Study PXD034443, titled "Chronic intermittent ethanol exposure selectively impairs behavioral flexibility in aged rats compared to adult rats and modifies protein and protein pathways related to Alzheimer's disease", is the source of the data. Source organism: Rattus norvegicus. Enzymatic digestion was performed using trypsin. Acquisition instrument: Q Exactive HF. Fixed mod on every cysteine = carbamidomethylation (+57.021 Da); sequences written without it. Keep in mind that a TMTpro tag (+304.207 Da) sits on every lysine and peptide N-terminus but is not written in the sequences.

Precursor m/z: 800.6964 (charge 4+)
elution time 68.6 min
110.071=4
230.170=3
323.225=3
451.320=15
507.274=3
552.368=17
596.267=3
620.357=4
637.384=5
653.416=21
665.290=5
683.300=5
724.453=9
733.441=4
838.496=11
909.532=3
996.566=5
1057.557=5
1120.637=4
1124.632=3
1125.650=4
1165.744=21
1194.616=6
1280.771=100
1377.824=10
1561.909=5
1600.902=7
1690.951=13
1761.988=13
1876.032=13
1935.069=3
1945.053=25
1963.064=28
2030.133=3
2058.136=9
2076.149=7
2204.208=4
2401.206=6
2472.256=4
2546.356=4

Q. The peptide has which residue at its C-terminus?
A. The residue is lysine (K).

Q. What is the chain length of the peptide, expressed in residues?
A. 22 residues.

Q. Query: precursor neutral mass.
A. The calculation (m/z − 1.00728) × 4 returns 3198.756 Da.

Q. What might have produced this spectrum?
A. SDILKDPPSEANSIQSANATTK
Probability: 0.99

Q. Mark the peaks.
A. b6 at 1280.771; b13 at 1963.064; b13-H2O at 1945.053; y3 at 653.416; b5 at 1165.744; y2 at 552.368; y1 at 451.320; b11 at 1761.988; b10 at 1690.951; b12 at 1876.032; y5 at 838.496; b7 at 1377.824; b14-H2O at 2058.136; y4 at 724.453; b14 at 2076.149; y7 at 996.566; b9 at 1561.909; b3 at 620.357; b4 at 733.441; b15 at 2204.208; b2 at 507.274; PPSEAN internal at 596.267; a13 at 1935.069; y6 at 909.532; y8 at 1124.632

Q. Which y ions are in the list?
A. y1, y2, y3, y4, y5, y6, y7 and y8.

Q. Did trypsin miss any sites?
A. It contains 1, located after K5.

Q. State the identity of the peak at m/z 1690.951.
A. Peak at m/z 1690.951, assigned b10: the first 10 residues (SDILKDPPSE), charge 1+.